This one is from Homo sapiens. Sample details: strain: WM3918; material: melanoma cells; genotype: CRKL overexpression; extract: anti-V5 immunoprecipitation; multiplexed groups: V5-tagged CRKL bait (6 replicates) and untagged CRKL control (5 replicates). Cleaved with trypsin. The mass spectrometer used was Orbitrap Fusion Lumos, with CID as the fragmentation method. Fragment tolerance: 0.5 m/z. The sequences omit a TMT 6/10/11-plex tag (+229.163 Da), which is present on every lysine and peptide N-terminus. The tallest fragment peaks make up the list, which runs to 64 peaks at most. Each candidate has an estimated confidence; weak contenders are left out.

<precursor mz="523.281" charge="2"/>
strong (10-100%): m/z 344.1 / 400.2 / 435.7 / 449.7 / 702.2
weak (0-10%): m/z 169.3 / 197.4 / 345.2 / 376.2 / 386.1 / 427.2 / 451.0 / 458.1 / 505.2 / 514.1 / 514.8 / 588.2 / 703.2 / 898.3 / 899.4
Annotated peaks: y3 344.1, b2 386.1, y4 458.1, p-18^2+ 514.1, b4 588.2, b5 702.2, b5 iso1 703.2, b7 898.3, b7 iso1 899.4
Leading candidate: GVAMNPVE (firm)
Monoisotopic mass: 1044.5477 Da; Bond coverage: 4 of 7; Precursor neutral mass: 1044.547 Da; Peptide ends: one end was not made by the enzyme